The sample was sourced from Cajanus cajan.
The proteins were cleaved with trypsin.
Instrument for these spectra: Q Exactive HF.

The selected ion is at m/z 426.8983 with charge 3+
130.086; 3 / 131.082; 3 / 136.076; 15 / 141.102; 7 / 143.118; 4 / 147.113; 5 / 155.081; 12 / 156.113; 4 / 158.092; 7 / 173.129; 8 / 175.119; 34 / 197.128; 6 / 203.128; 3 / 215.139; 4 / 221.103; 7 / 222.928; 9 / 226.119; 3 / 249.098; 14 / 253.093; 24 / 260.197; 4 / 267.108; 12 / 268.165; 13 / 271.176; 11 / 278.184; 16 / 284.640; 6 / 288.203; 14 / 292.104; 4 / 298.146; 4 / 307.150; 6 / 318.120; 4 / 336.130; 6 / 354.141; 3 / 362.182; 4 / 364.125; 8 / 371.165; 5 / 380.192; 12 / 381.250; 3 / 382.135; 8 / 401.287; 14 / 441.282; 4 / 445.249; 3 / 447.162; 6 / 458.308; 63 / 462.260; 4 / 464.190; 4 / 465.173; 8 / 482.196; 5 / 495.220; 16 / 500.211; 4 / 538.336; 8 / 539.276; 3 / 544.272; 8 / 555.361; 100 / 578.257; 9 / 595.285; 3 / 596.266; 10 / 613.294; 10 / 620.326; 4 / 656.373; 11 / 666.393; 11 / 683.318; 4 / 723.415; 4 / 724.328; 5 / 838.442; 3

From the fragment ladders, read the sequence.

Neutral precursor mass: 1277.673 Da, from m/z 426.8983 at charge 3+.

y ladder from the C-terminus, baseline water + proton = 19.018:
y1 175.119: +156.101 = R
y2 288.203: +113.084 = L/I
y3 401.287: +113.084 = L/I
y4 458.308: +57.021 = G
y5 555.361: +97.053 = P
Gap between the last y ion and the whole peptide (MH+): 723.32 = a stretch of undetermined residues

b series, N-terminal residue first, counted from a proton (1.007):
b? 380.192: +379.185 = a stretch of undetermined residues
b? 495.220: +115.028 = D
b? 596.266: +101.046 = T
b? 724.328: +128.062 = Q

So far the sequence reads <gap 379.185>DTQPGLLR, with masses in place of the unread parts. Each L may be isoleucine.

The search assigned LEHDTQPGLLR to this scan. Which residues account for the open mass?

379.185 Da is LEH, whose residues add up to 379.186.
Calculated mass 1277.673 Da; observed 1277.673 Da.

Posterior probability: 0.99
Fragment ions: 155.081: int PG | 158.092: y1-17 | 175.119: y1 | 215.139: a2 | 226.119: int QP | 249.098: int EH-18 | 253.093: int HD | 267.108: int EH | 268.165: int PGL | 271.176: y2-17 | 278.184: y5^2 | 288.203: y2 | 336.130: int HDT-18 | 354.141: int HDT | 362.182: b3-18 | 364.125: int EHD-18 | 380.192: b3 | 381.250: int PGLL | 382.135: int EHD | 401.287: y3 | 441.282: y4-17 | 458.308: y4 | 482.196: int HDTQ | 495.220: b4 | 538.336: y5-17 | 544.272: b10-17^2 | 555.361: y5 | 578.257: b5-18 | 596.266: b5 | 666.393: y6-17 | 724.328: b6